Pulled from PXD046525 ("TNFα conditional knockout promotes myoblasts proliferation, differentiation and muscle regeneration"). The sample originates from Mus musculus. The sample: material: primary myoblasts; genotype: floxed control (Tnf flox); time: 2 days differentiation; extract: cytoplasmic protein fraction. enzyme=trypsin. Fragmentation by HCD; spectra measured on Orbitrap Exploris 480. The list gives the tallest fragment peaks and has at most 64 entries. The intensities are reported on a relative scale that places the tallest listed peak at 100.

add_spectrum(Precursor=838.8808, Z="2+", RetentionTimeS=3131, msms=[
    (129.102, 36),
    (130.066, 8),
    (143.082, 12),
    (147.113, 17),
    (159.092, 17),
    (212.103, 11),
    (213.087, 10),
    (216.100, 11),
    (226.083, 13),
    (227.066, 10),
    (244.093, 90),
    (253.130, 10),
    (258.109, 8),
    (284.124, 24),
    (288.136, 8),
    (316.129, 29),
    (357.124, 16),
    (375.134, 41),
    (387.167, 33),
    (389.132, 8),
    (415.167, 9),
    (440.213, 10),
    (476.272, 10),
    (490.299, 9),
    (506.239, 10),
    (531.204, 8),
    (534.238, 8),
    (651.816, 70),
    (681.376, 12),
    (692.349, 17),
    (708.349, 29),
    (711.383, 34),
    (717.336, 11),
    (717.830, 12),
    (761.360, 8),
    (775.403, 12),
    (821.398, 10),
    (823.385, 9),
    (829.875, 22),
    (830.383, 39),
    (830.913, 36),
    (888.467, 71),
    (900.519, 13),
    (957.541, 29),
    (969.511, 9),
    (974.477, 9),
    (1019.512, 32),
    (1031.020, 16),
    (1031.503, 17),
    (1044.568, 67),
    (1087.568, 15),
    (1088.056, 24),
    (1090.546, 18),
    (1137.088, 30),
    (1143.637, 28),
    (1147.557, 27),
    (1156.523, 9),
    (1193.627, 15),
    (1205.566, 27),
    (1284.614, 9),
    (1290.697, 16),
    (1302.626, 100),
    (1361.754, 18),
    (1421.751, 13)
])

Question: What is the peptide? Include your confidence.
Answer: QDMPN[Deamidated]AMPVSELTDK
Conf.: 0.99

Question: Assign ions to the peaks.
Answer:
129.102,y1-H2O
147.113,y1
213.087,internal-PN[Deamidated]
216.100,a2
226.083,b2-H2O
227.066,b2-NH3
244.093,b2
284.124,internal-PN[Deamidated]A
357.124,b3-H2O
375.134,b3
415.167,internal-MPN[Deamidated]A
476.272,y4
651.816,y12++
692.349,y6
717.336,y13++
829.875,precursor-H2O++
830.383,precursor-H2O++ isotope
888.467,y8
1019.512,y9
1090.546,y10
1205.566,y11
1284.614,y12-H2O
1302.626,y12

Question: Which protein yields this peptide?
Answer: ADP-ribosylation factor 5 (Arf5, P84084), residues 128 to 142.

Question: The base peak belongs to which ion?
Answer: At m/z 1302.626 the ion is y12, which denotes the last 12 residues (PNAMPVSELTDK), charge 1+.

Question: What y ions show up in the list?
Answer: y1, y4, y6, y8, y9, y10, y11, y12 and y13.

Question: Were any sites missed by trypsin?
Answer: None present.